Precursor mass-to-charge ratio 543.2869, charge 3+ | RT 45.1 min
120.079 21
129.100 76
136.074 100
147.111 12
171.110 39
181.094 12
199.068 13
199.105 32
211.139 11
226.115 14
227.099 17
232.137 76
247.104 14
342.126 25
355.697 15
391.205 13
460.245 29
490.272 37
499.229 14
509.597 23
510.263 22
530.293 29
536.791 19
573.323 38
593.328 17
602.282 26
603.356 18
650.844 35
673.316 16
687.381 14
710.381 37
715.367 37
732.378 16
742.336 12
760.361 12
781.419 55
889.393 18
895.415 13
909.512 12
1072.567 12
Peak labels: 232.14 y2 +GR; 460.25 y4 +LD; 573.32 y5 +L; 710.38 y6 +H; 355.70 y6++; 781.42 y7 +A; 909.51 y8 +K; 1072.57 y9 +Y; 536.79 y9++; 593.33 y10++ +I; 650.84 y11++ +D; 715.37 y12++ +E; 509.60 y13+++ +P; 199.11 b2 +TP; 181.09 b2-H2O; 171.11 a2; 227.10 internal PE; 342.13 internal PED; 136.07 immonium Y
Call: TPEDIYKAHLLDGR
Chance of being right: 99%
Mods: none
Elemental formula: C72H114N20O23
Monoisotopic mass: 1626.8366 Da
Precursor error: +1.4 ppm
Bonds covered: 11 of 13
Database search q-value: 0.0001
Precursor neutral mass: 1626.839 Da

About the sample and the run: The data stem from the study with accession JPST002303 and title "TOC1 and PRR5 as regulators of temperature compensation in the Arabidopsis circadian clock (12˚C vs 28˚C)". Material from Arabidopsis thaliana was analysed. The peptides result from digestion with trypsin. Acquired on Orbitrap Exploris 480 with HCD.